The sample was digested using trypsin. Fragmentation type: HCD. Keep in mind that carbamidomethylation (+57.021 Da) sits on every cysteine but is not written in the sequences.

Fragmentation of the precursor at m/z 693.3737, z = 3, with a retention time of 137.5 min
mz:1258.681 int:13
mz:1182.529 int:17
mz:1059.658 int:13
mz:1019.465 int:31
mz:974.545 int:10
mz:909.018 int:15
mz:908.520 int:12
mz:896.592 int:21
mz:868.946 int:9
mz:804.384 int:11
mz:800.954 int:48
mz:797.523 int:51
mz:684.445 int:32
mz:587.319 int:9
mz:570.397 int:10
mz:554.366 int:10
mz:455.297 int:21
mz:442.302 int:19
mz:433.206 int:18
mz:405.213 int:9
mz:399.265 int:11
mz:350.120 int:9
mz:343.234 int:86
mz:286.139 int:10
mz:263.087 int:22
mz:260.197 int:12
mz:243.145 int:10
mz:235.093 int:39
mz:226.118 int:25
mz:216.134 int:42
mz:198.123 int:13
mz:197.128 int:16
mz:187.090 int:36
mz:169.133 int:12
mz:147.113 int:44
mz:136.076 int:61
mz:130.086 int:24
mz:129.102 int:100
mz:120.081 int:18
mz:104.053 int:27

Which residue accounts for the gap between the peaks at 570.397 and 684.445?
The residue mass of asparagine (N) is 114.043, which matches the gap of 114.048.

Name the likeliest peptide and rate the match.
{"MMSKPQTSGAYVLNKVPVK": "99%"}

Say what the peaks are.
104.053 immonium M; 129.102 y(1)-H2O; 130.086 y(1)-NH3; 136.076 immonium Y; 147.113 y(1); 169.133 int(VP-CO); 197.128 int(VP); 198.123 int(PQ-CO); 216.134 int(SK); 226.118 int(PQ); 235.093 a(2); 243.145 int(NK); 263.087 b(2); 343.234 y(3); 350.120 b(3); 399.265 y(7)++; 442.302 y(4); 455.297 int(VLNK); 570.397 y(5); 684.445 y(6); 797.523 y(7); 800.954 y(15)++; 896.592 y(8); 908.520 y(17)++; 909.018 y(17)++ iso1; 1019.465 b(10); 1059.658 y(9); 1182.529 b(11)

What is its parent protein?
RNA-binding protein 27 (RBM27, Q9P2N5), residues 731 to 749.

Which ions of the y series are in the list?
y1, y3, y4, y5, y6, y7, y8, y9, y15 and y17.